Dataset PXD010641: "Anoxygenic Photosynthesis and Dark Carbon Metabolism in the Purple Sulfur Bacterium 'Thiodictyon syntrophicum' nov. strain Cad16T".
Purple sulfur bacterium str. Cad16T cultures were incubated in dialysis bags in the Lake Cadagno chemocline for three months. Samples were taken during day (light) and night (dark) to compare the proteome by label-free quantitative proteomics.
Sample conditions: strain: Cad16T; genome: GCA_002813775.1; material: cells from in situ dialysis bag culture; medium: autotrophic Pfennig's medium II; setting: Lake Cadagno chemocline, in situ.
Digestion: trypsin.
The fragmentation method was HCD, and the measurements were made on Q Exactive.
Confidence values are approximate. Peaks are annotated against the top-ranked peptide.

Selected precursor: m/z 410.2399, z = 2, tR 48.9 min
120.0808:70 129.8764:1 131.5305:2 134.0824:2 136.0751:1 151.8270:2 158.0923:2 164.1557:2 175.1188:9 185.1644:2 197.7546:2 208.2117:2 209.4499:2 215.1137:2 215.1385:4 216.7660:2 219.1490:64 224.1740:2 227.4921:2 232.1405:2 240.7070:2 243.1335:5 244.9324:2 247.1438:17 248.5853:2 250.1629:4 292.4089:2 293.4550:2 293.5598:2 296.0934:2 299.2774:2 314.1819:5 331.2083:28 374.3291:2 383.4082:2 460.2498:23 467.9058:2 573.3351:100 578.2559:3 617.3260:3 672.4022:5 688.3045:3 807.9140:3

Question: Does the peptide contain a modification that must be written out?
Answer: The answer is no.

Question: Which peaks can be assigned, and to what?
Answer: y1 +R = 175.1188, y2 +G = 232.1405, y3 +V = 331.2083, y4 +E = 460.2498, y5 +L = 573.3351, y6 +V = 672.4022, b2 +FV = 247.1438, y1-NH3 = 158.0923, y2-NH3 = 215.1137, y3-NH3 = 314.1819, a2 = 219.1490, int LE-CO = 215.1385, int LE = 243.1335, imm. F = 120.0808

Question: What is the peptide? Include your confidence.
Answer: FVLEVGR
Chance of being right: 99%

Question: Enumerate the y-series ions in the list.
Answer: y1, y2, y3, y4, y5 and y6.

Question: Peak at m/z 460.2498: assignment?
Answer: Ion y4 is the peak at m/z 460.2498: the last 4 residues (EVGR), charge 1+.

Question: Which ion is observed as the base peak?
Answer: At m/z 573.3351: y5, corresponding to the last 5 residues (LEVGR), charge 1+.

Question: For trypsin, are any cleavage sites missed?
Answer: None.